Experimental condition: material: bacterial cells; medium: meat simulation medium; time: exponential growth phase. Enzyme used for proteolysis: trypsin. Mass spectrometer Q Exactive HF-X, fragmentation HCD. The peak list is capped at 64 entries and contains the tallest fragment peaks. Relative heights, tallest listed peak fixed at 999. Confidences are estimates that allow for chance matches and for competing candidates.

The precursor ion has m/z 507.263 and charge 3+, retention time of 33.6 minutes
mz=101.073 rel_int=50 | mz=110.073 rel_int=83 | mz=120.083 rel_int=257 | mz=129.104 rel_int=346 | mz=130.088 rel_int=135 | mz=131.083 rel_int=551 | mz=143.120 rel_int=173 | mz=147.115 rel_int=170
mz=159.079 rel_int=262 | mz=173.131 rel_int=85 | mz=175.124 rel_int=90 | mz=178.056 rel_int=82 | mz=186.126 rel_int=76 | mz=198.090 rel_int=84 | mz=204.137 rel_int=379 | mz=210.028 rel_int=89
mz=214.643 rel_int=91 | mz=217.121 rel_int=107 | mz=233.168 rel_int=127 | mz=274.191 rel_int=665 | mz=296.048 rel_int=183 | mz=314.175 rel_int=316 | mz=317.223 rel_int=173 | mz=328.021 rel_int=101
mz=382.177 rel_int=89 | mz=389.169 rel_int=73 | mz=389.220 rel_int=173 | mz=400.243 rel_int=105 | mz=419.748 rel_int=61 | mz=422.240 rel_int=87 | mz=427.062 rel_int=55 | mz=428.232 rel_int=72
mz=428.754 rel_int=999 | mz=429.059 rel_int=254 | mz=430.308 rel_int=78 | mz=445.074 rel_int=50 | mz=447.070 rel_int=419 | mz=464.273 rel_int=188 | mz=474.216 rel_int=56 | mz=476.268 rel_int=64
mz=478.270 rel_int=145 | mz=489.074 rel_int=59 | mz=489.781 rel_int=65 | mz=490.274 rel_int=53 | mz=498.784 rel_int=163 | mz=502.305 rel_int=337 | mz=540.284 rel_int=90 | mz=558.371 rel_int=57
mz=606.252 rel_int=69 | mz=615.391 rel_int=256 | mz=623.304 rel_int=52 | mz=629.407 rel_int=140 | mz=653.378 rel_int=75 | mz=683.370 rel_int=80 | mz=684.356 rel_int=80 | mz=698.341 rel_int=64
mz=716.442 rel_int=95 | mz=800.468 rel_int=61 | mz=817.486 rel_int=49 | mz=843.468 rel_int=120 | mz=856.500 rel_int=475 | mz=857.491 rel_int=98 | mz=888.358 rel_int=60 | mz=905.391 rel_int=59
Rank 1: KM[Oxidation]SNENGQIIDVR
Match probability: 99%
Modifications: oxidation on M2; Formula: C61H106N20O23S; Theoretical neutral mass: 1518.7460 Da; Bond coverage: 7 of 12; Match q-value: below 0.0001; Protein match: Rhodanese-like domain-containing protein (KII88_07230, A0AB35G067); Organism: Leuconostoc gelidum; Neutral mass: 1518.767 Da; Residues whose order the peaks leave open: K1-N6
Marked peaks:
ion	m/z
y1 +R	175.124
y2 +V	274.191
y3 +D	389.220
y4 +I	502.305
y5 +I	615.391
y7 +GQ	800.468
b7^2	389.169
b8 +Q	905.391
b8-17	888.358
Imm-Q	101.073